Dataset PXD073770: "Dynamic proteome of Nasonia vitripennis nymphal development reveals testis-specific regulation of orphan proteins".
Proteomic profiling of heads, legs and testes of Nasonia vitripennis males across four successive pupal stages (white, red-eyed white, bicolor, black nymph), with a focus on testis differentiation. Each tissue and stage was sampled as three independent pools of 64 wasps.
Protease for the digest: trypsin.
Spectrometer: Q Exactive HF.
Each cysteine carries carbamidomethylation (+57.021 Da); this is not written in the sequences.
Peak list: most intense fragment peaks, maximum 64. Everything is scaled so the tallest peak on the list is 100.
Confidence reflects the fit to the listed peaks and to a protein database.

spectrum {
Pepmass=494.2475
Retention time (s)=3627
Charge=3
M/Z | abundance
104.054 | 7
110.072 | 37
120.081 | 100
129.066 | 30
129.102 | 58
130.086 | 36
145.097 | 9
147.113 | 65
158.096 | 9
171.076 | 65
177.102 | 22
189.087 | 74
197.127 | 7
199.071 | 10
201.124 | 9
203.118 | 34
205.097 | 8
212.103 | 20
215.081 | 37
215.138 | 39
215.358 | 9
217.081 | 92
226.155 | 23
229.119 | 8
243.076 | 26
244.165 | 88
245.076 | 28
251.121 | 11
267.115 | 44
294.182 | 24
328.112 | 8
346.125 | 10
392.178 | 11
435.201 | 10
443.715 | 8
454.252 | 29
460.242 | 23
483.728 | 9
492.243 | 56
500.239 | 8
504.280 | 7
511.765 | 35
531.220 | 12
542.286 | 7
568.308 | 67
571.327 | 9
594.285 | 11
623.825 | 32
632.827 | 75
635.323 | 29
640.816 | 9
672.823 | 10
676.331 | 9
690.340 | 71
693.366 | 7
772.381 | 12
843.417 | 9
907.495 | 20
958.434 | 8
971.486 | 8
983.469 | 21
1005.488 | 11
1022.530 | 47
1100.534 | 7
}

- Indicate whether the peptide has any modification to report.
  No, nothing to report.

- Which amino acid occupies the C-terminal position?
  Lysine [K].

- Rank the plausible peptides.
  TDELDTLRDQFK, probability 99%

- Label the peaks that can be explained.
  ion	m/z
imm F	120.081
y1-H2O	129.102
y1-NH3	130.086
y1	147.113
a2	189.087
int(TL-H2O)	197.127
b2-H2O	199.071
int(LD-CO)	201.124
int(TL)	215.138
b2	217.081
int(LD)	229.119
int(DE)	245.076
y2	294.182
b3-H2O	328.112
b3	346.125
y7++	454.252
y8++	511.765
y9++	568.308
b10++	594.285
y10-H2O++	623.825
y10++	632.827
y5-NH3	676.331
y11++	690.340
y5	693.366
y7	907.495
y8-NH3	1005.488
y8	1022.530

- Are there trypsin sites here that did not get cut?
  1 altogether: after R8.

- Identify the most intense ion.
  The peak at m/z 120.081 belongs to imm F, i.e. the immonium ion of phenylalanine.